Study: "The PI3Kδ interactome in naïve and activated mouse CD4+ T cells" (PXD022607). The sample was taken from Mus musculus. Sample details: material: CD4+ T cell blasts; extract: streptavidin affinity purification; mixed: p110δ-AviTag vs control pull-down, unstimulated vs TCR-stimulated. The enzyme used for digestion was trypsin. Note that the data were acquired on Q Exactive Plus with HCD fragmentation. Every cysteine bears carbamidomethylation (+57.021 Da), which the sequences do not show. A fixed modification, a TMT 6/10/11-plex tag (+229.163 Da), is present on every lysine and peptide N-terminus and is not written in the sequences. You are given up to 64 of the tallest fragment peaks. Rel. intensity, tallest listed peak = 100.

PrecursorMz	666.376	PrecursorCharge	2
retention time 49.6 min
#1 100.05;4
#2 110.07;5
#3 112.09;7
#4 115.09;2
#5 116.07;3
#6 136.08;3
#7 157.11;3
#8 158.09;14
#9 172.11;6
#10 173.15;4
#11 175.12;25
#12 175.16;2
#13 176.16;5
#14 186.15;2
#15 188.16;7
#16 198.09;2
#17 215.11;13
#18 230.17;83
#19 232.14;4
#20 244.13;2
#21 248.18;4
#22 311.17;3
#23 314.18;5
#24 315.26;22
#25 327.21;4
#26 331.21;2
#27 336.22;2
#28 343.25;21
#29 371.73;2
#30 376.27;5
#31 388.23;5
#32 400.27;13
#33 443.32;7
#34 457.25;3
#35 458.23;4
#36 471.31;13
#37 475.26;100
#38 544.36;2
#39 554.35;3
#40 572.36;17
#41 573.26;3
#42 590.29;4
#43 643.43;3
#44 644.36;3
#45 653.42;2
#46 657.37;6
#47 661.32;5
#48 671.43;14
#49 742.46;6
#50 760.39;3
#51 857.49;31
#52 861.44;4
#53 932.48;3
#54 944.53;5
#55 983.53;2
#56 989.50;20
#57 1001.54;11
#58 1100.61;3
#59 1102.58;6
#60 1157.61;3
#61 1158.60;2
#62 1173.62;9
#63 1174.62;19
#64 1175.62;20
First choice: LGATVADSGVGR - very high, 99%
Formula: C53[13C]4H99N16[15N]O19
Calculated monoisotopic mass: 1330.7408 Da
Share of listed intensity explained: 79%
Cleavages seen: 11 of 11
Source protein: Serine/threonine-protein kinase WNK1 (Wnk1, P83741)
Measured neutral mass: 1330.737 Da
Order not shown by the fragments: none
Peaks accounted for: immonium R-NH3 at 112.09, y1-H2O at 157.11, y1-NH3 at 158.09, y1 at 175.12, y2-NH3 at 215.11, intact tag at 230.17, y2 at 232.14, internal SGV at 244.13, y3-NH3 at 314.18, a1 at 315.26, y3 at 331.21, b1 at 343.25, y4 at 388.23, b2 at 400.27, a3 at 443.32, y5-H2O at 457.25, y5-NH3 at 458.23, b3 at 471.31, y5 at 475.26, a4 at 544.36, b4-H2O at 554.35, b4 at 572.36, y6-NH3 at 573.26, y6 at 590.29, a5 at 643.43, b5-H2O at 653.42, p-H2O²⁺ at 657.37, y7 at 661.32, b5 at 671.43, b6 at 742.46, y8 at 760.39, b7 at 857.49, y9 at 861.44, y10 at 932.48, b8 at 944.53, b9-H2O at 983.53, y11 at 989.50, b9 at 1001.54, b10 at 1100.61